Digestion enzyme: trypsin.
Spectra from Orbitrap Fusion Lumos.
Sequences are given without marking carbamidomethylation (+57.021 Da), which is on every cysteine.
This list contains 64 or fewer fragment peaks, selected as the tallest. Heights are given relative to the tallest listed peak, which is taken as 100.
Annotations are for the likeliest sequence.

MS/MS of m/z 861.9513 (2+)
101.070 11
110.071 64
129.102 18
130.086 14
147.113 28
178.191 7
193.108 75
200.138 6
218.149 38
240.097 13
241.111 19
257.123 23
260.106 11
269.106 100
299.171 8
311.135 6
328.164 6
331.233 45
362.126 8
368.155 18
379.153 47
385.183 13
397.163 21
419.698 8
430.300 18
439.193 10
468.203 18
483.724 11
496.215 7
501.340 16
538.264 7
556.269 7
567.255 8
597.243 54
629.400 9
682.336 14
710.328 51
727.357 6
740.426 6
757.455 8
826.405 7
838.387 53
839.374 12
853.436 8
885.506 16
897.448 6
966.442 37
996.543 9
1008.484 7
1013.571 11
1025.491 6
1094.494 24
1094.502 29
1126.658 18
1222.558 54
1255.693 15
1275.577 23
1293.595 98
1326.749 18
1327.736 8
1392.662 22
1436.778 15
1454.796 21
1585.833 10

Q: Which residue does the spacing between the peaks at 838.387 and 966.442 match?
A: The residue mass of glutamine (Q) is 128.059, which matches the gap of 128.055.

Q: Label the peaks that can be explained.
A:
ion	m/z
y1 +K	147.113
y2 +A	218.149
y3 +L	331.233
y4 +V	430.300
y5 +A	501.340
y6 +Q	629.400
y7 +Q	757.455
y8 +Q	885.506
y9 +Q	1013.571
y10 +L	1126.658
y11 +E	1255.693
y12 +A	1326.749
y13 +Q	1454.796
y14 +M	1585.833
b2 +HM	269.106
b3 +Q	397.163
b4 +A	468.203
b5 +E	597.243
b6 +L	710.328
b7 +Q	838.387
b7++	419.698
b8 +Q	966.442
b8++	483.724
b9 +Q	1094.502
b10 +Q	1222.558
b11 +A	1293.595
b12 +V	1392.662
y1-H2O	129.102
y1-NH3	130.086
y2-H2O	200.138
y7-NH3	740.426
y9-NH3	996.543
y13-H2O	1436.778
b3-H2O	379.153
b11-H2O	1275.577
a2	241.111
a6	682.336
precursor-NH3++	853.436
internal QQ	257.123
internal MQ	260.106
internal QAV	299.171
internal QQQ	385.183
Imm-Q	101.070
Imm-H	110.071

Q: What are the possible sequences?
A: HMQAELQQQQAVLAK
Posterior probability: 0.99

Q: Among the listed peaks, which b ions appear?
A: b2, b3, b4, b5, b6, b7, b8, b9, b10, b11 and b12.

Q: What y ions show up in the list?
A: y1, y2, y3, y4, y5, y6, y7, y8, y9, y10, y11, y12, y13 and y14.